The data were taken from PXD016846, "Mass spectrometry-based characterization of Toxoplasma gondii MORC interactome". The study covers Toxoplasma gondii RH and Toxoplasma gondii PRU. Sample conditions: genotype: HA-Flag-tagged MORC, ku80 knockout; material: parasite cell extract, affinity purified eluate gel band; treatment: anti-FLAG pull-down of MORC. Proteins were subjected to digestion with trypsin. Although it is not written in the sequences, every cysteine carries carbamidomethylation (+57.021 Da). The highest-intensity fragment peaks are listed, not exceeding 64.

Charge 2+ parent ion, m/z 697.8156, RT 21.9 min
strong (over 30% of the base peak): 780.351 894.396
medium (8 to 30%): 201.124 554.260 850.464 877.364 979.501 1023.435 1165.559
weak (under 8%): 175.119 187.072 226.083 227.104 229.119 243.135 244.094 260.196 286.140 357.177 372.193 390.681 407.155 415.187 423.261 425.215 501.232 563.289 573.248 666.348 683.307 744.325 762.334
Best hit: (pyro)-QFLENPEEYSR
Reliability: 0.99
Modified residues: cyclisation to pyroglutamate on the N-terminus
Monoisotopic mass: 1393.6150 Da
Backbone bonds with an ion: 7 of 10
Protein: Uncharacterized protein (BN1205_031710, B9QND3)
Protein positions: 1286-1296
Taxon: Toxoplasma gondii
Neutral mass: 1393.617 Da
Order not shown by the fragments: Q1-L3, Y9-S10
Fragment matches:
175.119	y1
226.083	EN-H2O internal
227.104	PE internal
243.135	LE internal
244.094	EN internal
357.177	LEN internal
372.193	b3
390.681	y6²⁺
425.215	y3
501.232	b4
554.260	y4
683.307	y5
762.334	y6-H2O
780.351	y6
877.364	y7-NH3
894.396	y7
1023.435	y8
Probably mixed in: DLGEEALNEYLK [z=2] - b2 229.119, y2 260.196, b3 286.140, y3 423.261, y5 666.348, y7 850.464